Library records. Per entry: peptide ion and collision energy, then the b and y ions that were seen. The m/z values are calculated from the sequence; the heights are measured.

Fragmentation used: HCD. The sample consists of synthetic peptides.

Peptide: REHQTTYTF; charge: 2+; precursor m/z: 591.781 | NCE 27
166.086 28 y1
267.134 92 y2
276.138 4 b4(2+)
286.151 6 b2
326.662 13 b5(2+)
377.186 60 b6(2+)
423.210 24 b3
430.197 12 y3
449.209 3 y7(2+)
458.717 55 b7(2+)
509.241 92 b8(2+)
531.245 4 y4
551.268 28 b4
632.293 4 y5
652.316 27 b5
753.364 59 b6
760.351 3 y6
897.410 1 y7
916.427 100 b7
1017.475 19 b8

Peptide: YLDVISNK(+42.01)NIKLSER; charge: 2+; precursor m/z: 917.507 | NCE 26
277.155 9 b2
391.194 39 y3
392.182 47 b3
491.250 47 b4
504.278 12 y4
615.844 16 y10(2+)
632.373 15 y5
672.386 16 y11(2+)
721.920 39 y12(2+)
779.433 51 y13(2+)
1029.605 14 y8
1143.648 17 y9
1230.680 100 y10
1343.764 42 y11
1443.821 12 b12

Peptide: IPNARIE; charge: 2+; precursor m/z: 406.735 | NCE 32
148.060 4 y1
211.144 2 b2
261.145 2 y2
276.666 2 b5(2+)
350.193 73 y6(2+)
417.246 4 y3
488.283 26 y4
552.325 4 b5
602.326 100 y5
699.378 75 y6

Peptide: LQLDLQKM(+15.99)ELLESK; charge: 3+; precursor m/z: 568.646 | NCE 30
147.113 18 y1
234.145 28 y2
242.150 48 b2
355.234 2 b3
363.187 8 y3
470.261 6 b4
476.271 11 y4
497.268 7 y8(2+)
561.297 3 y9(2+)
589.356 2 y5
617.839 19 y10(2+)
675.353 29 y11(2+)
718.398 3 y6
731.895 100 y12(2+)
795.924 23 y13(2+)
865.434 8 y7
993.529 10 y8

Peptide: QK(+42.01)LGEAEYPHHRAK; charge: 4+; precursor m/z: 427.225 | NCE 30
147.113 24 y1
218.150 5 y2
256.159 4 y4(2+)
299.171 24 b2
299.663 1 b5(2+)
324.688 52 y5(2+)
335.182 2 b6(2+)
373.214 84 y6(2+)
374.251 9 y3
412.255 17 b3
454.746 27 y7(2+)
469.277 19 b4
511.310 100 y4
519.267 26 y8(2+)
554.786 32 y9(2+)
598.320 12 b5
619.307 5 y10(2+)
647.818 3 y11(2+)
648.369 20 y5
669.357 4 b6
745.422 37 y6
908.485 4 y7

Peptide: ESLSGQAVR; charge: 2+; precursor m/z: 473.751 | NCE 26
175.119 14 y1
217.082 13 b2
237.145 1 y4(2+)
274.187 9 y2
309.172 6 y6(2+)
330.166 2 b3
345.224 23 y3
365.714 10 y7(2+)
473.283 14 y4
530.305 67 y5
617.337 100 y6
730.421 23 y7
817.453 4 y8

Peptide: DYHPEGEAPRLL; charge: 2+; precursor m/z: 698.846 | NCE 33
416.156 60 b3
491.272 11 y9(2+)
498.340 6 y4
559.801 17 y10(2+)
569.377 10 y5
576.757 1 b10(2+)
641.333 3 y11(2+)
698.420 3 y6
755.441 16 y7
828.316 1 b7
884.484 9 y8
981.536 100 y9
1118.595 1 y10

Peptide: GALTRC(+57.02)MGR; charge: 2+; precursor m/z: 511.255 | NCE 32
129.066 28 b2
175.119 100 y1
232.140 26 y2
242.150 31 b3
340.160 10 y5(2+)
343.198 12 b4
363.181 12 y3
390.684 16 y6(2+)
447.226 16 y7(2+)
482.744 14 y8(2+)
499.299 17 b5
523.212 67 y4
659.329 14 b6
790.370 22 b7
847.391 74 b8

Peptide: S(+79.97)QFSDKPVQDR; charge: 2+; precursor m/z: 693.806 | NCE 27
175.119 32 y1
290.146 7 y2
296.064 10 b2
371.714 5 y6(2+)
418.204 8 y3
443.133 11 b3
472.743 11 y8(2+)
517.273 4 y4
546.278 55 y9(2+)
610.307 22 y10(2+)
614.326 100 y5
742.421 37 y6
773.287 2 b6
857.448 17 y7
944.480 53 y8
969.408 2 b8
1091.548 13 y9
1097.466 3 b9
1212.493 7 b10

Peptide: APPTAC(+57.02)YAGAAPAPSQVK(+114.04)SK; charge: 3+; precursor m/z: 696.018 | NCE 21
169.097 18 b2
234.145 2 y2
367.198 1 b4
438.235 2 b5
444.251 46 y7(2+)
476.283 3 y3
528.296 100 y9(2+)
563.814 12 y10(2+)
575.351 2 y4
598.265 2 b6
627.844 2 y12(2+)
663.362 1 y13(2+)
703.410 2 y5
761.329 2 b7
790.442 3 y6
824.909 4 y15(2+)
832.366 4 b8
860.428 2 y16(2+)
887.495 45 y7
889.387 13 b9
910.952 2 y17(2+)
926.954 1 b18(2+)
958.532 6 y8
959.478 55 y18(2+)
960.424 34 b10
1031.462 55 b11
1055.584 47 y9
1126.621 2 y10
1199.551 11 b13

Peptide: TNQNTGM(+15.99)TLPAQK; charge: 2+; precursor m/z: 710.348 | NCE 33
147.113 5 y1
216.098 14 b2
275.171 8 y2
344.156 8 b3
346.208 7 y3
443.261 100 y4
458.199 3 b4
556.345 6 y5
559.247 2 b5
602.803 2 y11(2+)
616.269 2 b6
657.393 8 y6
804.428 3 y7
861.450 13 y8
962.498 9 y9
977.436 1 b9
1076.541 10 y10
1204.599 2 y11